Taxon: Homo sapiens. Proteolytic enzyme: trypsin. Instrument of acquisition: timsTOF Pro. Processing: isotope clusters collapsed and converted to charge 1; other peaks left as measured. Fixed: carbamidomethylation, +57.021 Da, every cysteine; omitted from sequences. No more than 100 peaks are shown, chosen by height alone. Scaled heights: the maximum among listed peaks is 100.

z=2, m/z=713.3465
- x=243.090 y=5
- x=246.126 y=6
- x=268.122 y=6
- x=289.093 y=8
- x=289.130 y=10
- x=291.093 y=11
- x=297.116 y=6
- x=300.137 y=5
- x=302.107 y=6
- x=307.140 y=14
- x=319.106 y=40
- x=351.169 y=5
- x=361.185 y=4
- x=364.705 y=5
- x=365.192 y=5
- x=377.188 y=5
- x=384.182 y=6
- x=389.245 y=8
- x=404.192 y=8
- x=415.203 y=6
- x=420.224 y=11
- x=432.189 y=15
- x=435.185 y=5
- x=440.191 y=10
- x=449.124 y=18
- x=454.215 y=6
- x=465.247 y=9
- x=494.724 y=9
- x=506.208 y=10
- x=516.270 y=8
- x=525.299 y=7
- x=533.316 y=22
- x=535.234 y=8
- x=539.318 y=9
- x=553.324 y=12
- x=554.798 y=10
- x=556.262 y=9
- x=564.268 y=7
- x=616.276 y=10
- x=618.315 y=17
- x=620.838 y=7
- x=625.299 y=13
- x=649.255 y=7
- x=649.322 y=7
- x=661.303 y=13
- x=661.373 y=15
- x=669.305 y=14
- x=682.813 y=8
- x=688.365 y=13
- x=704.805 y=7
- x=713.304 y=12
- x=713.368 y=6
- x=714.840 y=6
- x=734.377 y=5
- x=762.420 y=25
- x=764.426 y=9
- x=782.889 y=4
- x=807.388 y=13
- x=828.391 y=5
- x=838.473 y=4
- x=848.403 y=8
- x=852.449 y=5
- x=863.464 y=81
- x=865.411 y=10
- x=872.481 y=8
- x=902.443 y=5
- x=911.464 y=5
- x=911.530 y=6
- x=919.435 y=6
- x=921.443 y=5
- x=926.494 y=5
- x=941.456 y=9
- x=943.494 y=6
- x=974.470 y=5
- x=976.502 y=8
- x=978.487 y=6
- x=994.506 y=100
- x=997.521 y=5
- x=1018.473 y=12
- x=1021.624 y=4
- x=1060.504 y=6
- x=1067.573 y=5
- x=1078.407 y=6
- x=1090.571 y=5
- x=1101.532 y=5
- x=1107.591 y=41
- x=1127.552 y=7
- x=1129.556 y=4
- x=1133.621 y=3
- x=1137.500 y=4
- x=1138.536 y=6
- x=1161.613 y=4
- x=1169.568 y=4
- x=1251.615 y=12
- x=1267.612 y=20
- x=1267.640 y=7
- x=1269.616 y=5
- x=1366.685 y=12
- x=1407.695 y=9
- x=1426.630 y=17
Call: SACLMTTQLICK
Assignment confidence: 0.99
Alternatives: nothing close
Error: -2.9 ppm
Intensity explained: 41%
Bond coverage: 9 of 11
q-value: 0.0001
Protein's organism: Homo sapiens
Order not fixed by the main ion series: S1-A2, C11-K12
Peaks accounted for:
289.130  y2-H2O
307.140  y2
319.106  b3
420.224  y3
432.189  b4
506.208  internal-CLMT
533.316  y4
625.299  y10-H2O^2
661.373  y5
762.420  y6
863.464  y7
976.502  y8-H2O
994.506  y8
1090.571  y9-NH3
1101.532  b10-H2O
1107.591  y9
1267.612  y10